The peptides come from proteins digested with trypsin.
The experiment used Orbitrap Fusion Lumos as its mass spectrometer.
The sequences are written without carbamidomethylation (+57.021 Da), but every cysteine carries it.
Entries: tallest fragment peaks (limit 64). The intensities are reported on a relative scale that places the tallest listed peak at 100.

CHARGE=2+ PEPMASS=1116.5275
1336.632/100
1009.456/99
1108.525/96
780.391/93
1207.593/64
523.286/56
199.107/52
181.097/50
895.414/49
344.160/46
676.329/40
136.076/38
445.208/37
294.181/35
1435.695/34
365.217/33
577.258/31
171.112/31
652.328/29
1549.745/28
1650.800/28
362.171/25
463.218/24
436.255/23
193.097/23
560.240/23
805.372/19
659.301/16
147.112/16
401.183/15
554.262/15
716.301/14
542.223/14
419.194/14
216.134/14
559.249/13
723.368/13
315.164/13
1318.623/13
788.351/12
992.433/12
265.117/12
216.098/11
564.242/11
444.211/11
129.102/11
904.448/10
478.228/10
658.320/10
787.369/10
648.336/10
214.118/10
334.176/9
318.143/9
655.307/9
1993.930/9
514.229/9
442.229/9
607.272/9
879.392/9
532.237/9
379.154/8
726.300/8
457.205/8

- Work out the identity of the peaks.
  147.112 y(1) | 294.181 y(2) | 365.217 y(3) | 436.255 y(4) | 523.286 y(5) | 652.328 y(6) | 723.368 y(7) | 780.391 y(8) | 895.414 y(9) | 1009.456 y(10) | 1108.525 y(11) | 1207.593 y(12) | 1336.632 y(13) | 1435.695 y(14) | 1549.745 y(15) | 1650.800 y(16) | 318.143 b(3) | 419.194 b(4) | 129.102 y(1)-H2O | 992.433 y(10)-NH3 | 1318.623 y(13)-H2O | 1993.930 y(19)-H2O | 401.183 b(4)-H2O | 564.242 b(5)-H2O | 879.392 b(8)-NH3 | 193.097 a(2) | 171.112 internal PT-CO | 181.097 internal PT-H2O | 199.107 internal PT | 214.118 internal NV | 216.098 internal TN | 265.117 internal TY | 315.164 internal TNV | 344.160 internal YPT-H2O | 362.171 internal YPT | 442.229 internal NVEV | 444.211 internal TNVE | 463.218 internal PTYT | 478.228 internal YTNV | 577.258 internal PTYTN | 676.329 internal PTYTNV | 136.076 imm. Y

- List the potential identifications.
  GYPTYTNVEVVNDGAESAAFK, 99%

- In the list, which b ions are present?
  b3 and b4.

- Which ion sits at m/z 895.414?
  At m/z 895.414 the ion is y(9), which denotes the last 9 residues (DGAESAAFK), charge 1+.

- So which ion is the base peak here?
  Peak m/z 1336.632 -> y(13): the last 13 residues (EVVNDGAESAAFK), charge 1+.